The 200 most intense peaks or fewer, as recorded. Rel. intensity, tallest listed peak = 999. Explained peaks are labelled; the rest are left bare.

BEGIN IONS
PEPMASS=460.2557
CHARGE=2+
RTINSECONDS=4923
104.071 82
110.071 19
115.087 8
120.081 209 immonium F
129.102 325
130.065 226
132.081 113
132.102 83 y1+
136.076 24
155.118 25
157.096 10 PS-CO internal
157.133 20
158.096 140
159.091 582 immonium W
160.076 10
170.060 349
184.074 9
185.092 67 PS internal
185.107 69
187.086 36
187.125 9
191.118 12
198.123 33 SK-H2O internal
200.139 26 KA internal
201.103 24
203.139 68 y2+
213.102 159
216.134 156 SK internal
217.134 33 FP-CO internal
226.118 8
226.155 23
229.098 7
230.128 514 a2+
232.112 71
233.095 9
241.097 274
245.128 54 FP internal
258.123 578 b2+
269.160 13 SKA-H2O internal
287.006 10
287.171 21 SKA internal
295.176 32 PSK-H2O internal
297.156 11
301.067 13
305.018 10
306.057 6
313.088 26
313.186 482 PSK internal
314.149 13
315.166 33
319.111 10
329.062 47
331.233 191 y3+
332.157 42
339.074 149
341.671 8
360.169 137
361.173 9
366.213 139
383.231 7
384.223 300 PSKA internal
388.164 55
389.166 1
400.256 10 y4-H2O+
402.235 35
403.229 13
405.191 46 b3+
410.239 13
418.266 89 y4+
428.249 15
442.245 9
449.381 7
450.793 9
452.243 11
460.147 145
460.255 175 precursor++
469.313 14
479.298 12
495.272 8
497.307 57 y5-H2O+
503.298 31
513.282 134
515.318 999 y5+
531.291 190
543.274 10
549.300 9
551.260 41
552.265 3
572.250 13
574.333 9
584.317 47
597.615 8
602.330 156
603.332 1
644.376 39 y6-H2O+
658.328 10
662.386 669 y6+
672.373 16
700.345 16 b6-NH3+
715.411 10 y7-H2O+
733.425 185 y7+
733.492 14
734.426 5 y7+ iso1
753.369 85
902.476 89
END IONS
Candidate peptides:
1. WAFPSKAL (confidence 0.99)
PTMs: none
Theoretical neutral mass: 918.4963 Da
Precursor error: +0.6 ppm
Explained intensity: 59%
Protein match: Meiotic nuclear division protein 1 homolog (MND1, Q9BWT6)
Location: 72-79
Species: Homo sapiens
Neutral mass: 918.497 Da

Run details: Biological source: Homo sapiens. Experimental condition: strain: CD4.221 HLA-C*03:03 transfectant; material: B cell line cells; treatment: HIV-1 NL4-3 infection; extract: HLA class I-bound peptides (W6/32 immunoprecipitation). Data were acquired on peptides that had not been treated with a protease. The instrument used was Orbitrap Fusion Lumos.